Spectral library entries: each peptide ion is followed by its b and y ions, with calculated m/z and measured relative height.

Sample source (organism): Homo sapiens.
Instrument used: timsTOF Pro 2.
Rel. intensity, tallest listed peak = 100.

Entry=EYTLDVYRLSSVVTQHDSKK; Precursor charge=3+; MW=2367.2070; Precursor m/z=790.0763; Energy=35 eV
| m/z | интенсивность | отнесение |
| --- | --- | --- |
| 362.240 | 88 | y3 |
| 477.267 | 61 | y4 |
| 507.245 | 60 | b4 |
| 521.288 | 71 | y9²⁺ |
| 614.326 | 67 | y5 |
| 622.272 | 100 | b5 |
| 664.330 | 23 | b11²⁺ |
| 721.340 | 53 | b6 |
| 742.384 | 56 | y6 |
| 742.913 | 83 | y13²⁺ |
| 813.922 | 66 | b14²⁺ |
| 824.444 | 60 | y14²⁺ |
| 843.432 | 67 | y7 |
| 873.979 | 78 | y15²⁺ |
| 884.404 | 34 | b7 |
| 931.492 | 66 | y16²⁺ |
| 942.500 | 59 | y8 |
| 988.034 | 92 | y17²⁺ |
| 1003.995 | 44 | b17²⁺ |
| 1038.558 | 93 | y18²⁺ |
| 1047.510 | 84 | b18²⁺ |
| 1111.558 | 9 | b19²⁺ |
| 1120.089 | 79 | y19²⁺ |
| 1128.601 | 58 | y10 |
END

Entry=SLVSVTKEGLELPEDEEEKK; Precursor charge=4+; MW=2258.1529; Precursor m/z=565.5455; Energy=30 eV
| m/z | интенсивность | отнесение |
| --- | --- | --- |
| 275.208 | 37 | y2 |
| 300.192 | 37 | b3 |
| 387.224 | 27 | b4 |
| 404.250 | 27 | y3 |
| 502.233 | 52 | y8²⁺ |
| 533.293 | 32 | y4 |
| 558.775 | 38 | y9²⁺ |
| 623.296 | 41 | y10²⁺ |
| 662.336 | 29 | y5 |
| 741.906 | 16 | b14²⁺ |
| 772.870 | 20 | y13²⁺ |
| 777.362 | 72 | y6 |
| 799.420 | 20 | b15²⁺ |
| 836.917 | 25 | y14²⁺ |
| 844.477 | 16 | b8 |
| 863.941 | 36 | b16²⁺ |
| 887.441 | 15 | y15²⁺ |
| 906.405 | 39 | y7 |
| 936.975 | 35 | y16²⁺ |
| 980.492 | 40 | y17²⁺ |
| 1003.458 | 100 | y8 |
| 1030.026 | 13 | y18²⁺ |
| 1086.568 | 11 | y19²⁺ |
| 1116.542 | 24 | y9 |
| 1245.584 | 20 | y10 |
| 1415.690 | 3 | y12 |
END

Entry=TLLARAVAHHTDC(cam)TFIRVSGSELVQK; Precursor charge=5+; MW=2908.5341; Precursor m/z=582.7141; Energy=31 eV
| m/z | интенсивность | отнесение |
| --- | --- | --- |
| 244.166 | 69 | y4²⁺ |
| 275.171 | 41 | y2 |
| 374.240 | 90 | y3 |
| 424.230 | 68 | y8²⁺ |
| 608.356 | 100 | y11²⁺ |
| 616.366 | 16 | y5 |
| 643.852 | 64 | b12²⁺ |
| 681.891 | 53 | y12²⁺ |
| 703.398 | 90 | y6 |
| 723.867 | 47 | b13²⁺ |
| 725.467 | 75 | b7 |
| 732.414 | 46 | y13²⁺ |
| 760.420 | 5 | y7 |
| 774.391 | 72 | b14²⁺ |
| 812.430 | 62 | y14²⁺ |
| 847.452 | 50 | y8 |
| 847.925 | 65 | b15²⁺ |
| 869.943 | 51 | y15²⁺ |
| 920.467 | 37 | y16²⁺ |
| 933.563 | 24 | b9 |
| 1075.568 | 17 | b19²⁺ |
END

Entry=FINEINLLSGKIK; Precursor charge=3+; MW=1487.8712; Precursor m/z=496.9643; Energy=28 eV
| m/z | интенсивность | отнесение |
| --- | --- | --- |
| 261.160 | 68 | b2 |
| 323.218 | 60 | y6²⁺ |
| 388.292 | 63 | y3 |
| 504.245 | 45 | b4 |
| 614.867 | 51 | y11²⁺ |
| 615.348 | 59 | b11²⁺ |
| 617.329 | 41 | b5 |
| 645.429 | 100 | y6 |
| 671.409 | 85 | y12²⁺ |
| 671.890 | 44 | b12²⁺ |
| 731.372 | 30 | b6 |
| 844.456 | 40 | b7 |
| 872.556 | 27 | y8 |
| 985.640 | 34 | y9 |
| 1101.594 | 40 | b10 |
END

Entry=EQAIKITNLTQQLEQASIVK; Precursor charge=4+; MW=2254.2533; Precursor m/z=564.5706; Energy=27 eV
| m/z | интенсивность | отнесение |
| --- | --- | --- |
| 329.146 | 48 | b3 |
| 442.230 | 49 | b4 |
| 444.263 | 81 | y8²⁺ |
| 683.409 | 13 | b6 |
| 741.420 | 34 | b13²⁺ |
| 843.475 | 100 | y15²⁺ |
| 887.520 | 29 | y8 |
| 907.523 | 51 | y16²⁺ |
| 964.065 | 49 | y17²⁺ |
END

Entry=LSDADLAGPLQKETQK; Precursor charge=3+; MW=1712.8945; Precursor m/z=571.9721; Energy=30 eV
| m/z | интенсивность | отнесение |
| --- | --- | --- |
| 316.150 | 83 | b3 |
| 486.280 | 53 | y8²⁺ |
| 502.214 | 24 | b5 |
| 505.262 | 89 | y4 |
| 550.309 | 80 | y10²⁺ |
| 633.357 | 43 | y5 |
| 664.364 | 73 | y12²⁺ |
| 686.336 | 39 | b7 |
| 699.883 | 98 | y13²⁺ |
| 720.372 | 100 | b14²⁺ |
| 757.396 | 70 | y14²⁺ |
| 761.415 | 26 | y6 |
| 784.402 | 74 | b15²⁺ |
| 800.912 | 71 | y15²⁺ |
| 874.499 | 38 | y7 |
| 953.494 | 33 | b10 |
| 971.552 | 17 | y8 |
| 1028.573 | 5 | y9 |
| 1099.611 | 51 | y10 |
| 1327.722 | 42 | y12 |
END

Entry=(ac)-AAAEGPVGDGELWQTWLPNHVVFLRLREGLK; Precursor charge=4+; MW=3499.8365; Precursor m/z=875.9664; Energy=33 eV
| m/z | интенсивность | отнесение |
| --- | --- | --- |
| 256.129 | 85 | b3 |
| 385.172 | 80 | b4 |
| 442.193 | 75 | b5 |
| 539.246 | 48 | b6 |
| 638.314 | 38 | b7 |
| 695.336 | 66 | b8 |
| 839.499 | 100 | y14²⁺ |
| 989.081 | 39 | y16²⁺ |
| 996.427 | 18 | b11 |
| 1103.634 | 58 | y18²⁺ |
END

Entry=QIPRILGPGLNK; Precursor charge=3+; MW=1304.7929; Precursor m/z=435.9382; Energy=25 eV
| m/z | интенсивность | отнесение |
| --- | --- | --- |
| 242.150 | 43 | b2 |
| 261.156 | 18 | y2 |
| 264.661 | 63 | y5²⁺ |
| 374.240 | 32 | y3 |
| 431.261 | 52 | y4 |
| 484.306 | 44 | y9²⁺ |
| 528.314 | 49 | y5 |
| 532.832 | 100 | y10²⁺ |
| 580.351 | 38 | b11²⁺ |
| 585.336 | 82 | y6 |
| 698.420 | 39 | y7 |
| 721.472 | 26 | b6 |
| 811.504 | 19 | y8 |
| 875.546 | 29 | b8 |
| 932.568 | 31 | b9 |
END

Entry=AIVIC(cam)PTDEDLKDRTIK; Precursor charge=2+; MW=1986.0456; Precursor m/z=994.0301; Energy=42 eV
| m/z | интенсивность | отнесение |
| --- | --- | --- |
| 284.197 | 100 | b3 |
| 361.245 | 95 | y3 |
| 557.312 | 40 | b5 |
| 870.439 | 16 | b8 |
| 1114.509 | 51 | b10 |
| 1117.621 | 56 | y9 |
| 1430.749 | 34 | y12 |
END

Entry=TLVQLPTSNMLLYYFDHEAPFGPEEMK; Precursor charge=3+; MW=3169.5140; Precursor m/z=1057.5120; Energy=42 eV
| m/z | интенсивность | отнесение |
| --- | --- | --- |
| 314.207 | 49 | b3 |
| 442.266 | 23 | b4 |
| 555.350 | 81 | b5 |
| 690.313 | 31 | y6 |
| 934.434 | 46 | y8 |
| 1167.577 | 69 | b20²⁺ |
| 1308.593 | 100 | y22²⁺ |
| 1429.164 | 50 | y24²⁺ |
| 1478.698 | 69 | y25²⁺ |
END

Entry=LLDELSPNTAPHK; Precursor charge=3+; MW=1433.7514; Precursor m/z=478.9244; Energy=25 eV
| m/z | интенсивность | отнесение |
| --- | --- | --- |
| 342.202 | 74 | b3 |
| 381.224 | 59 | y3 |
| 382.706 | 100 | y7²⁺ |
| 426.222 | 97 | y8²⁺ |
| 452.262 | 43 | y4 |
| 471.245 | 30 | b4 |
| 547.285 | 68 | y10²⁺ |
| 553.309 | 74 | y5 |
| 604.799 | 85 | y11²⁺ |
| 661.341 | 92 | y12²⁺ |
| 667.352 | 61 | y6 |
| 671.361 | 41 | b6 |
| 764.405 | 49 | y7 |
| 851.437 | 50 | y8 |
| 882.457 | 48 | b8 |
END

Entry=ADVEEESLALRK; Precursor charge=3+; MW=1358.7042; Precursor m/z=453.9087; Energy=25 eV
| m/z | интенсивность | отнесение |
| --- | --- | --- |
| 303.214 | 52 | y2 |
| 344.229 | 48 | y6²⁺ |
| 408.751 | 64 | y7²⁺ |
| 473.272 | 54 | y8²⁺ |
| 487.335 | 33 | y4 |
| 537.793 | 100 | y9²⁺ |
| 587.327 | 12 | y10²⁺ |
| 600.419 | 48 | y5 |
| 644.841 | 76 | y11²⁺ |
| 687.451 | 43 | y6 |
| 816.494 | 23 | y7 |
| 945.536 | 56 | y8 |
| 1074.579 | 43 | y9 |
END

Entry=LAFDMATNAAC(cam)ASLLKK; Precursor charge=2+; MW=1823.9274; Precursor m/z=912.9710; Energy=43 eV
| m/z | интенсивность | отнесение |
| --- | --- | --- |
| 388.292 | 26 | y3 |
| 447.224 | 100 | b4 |
| 578.264 | 26 | b5 |
| 588.408 | 41 | y5 |
| 649.301 | 34 | b6 |
| 659.445 | 29 | y6 |
| 819.476 | 25 | y7 |
| 864.392 | 33 | b8 |
| 890.513 | 33 | y8 |
| 935.429 | 22 | b9 |
| 961.550 | 37 | y9 |
| 1006.466 | 21 | b10 |
| 1075.593 | 31 | y10 |
| 1166.497 | 41 | b11 |
| 1176.641 | 33 | y11 |
| 1247.678 | 10 | y12 |
| 1493.745 | 30 | y14 |
| 1550.734 | 21 | b15 |
| 1640.813 | 13 | y15 |
END

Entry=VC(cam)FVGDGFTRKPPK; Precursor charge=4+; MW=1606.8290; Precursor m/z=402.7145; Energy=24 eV
| m/z | интенсивность | отнесение |
| --- | --- | --- |
| 341.218 | 44 | y3 |
| 465.780 | 100 | y8²⁺ |
| 469.313 | 52 | y4 |
| 523.293 | 52 | y9²⁺ |
| 551.804 | 68 | y10²⁺ |
| 601.338 | 54 | y11²⁺ |
| 625.414 | 56 | y5 |
| 678.292 | 36 | b6 |
| 726.462 | 6 | y6 |
| 1045.579 | 41 | y9 |
| 1139.530 | 5 | b10 |
END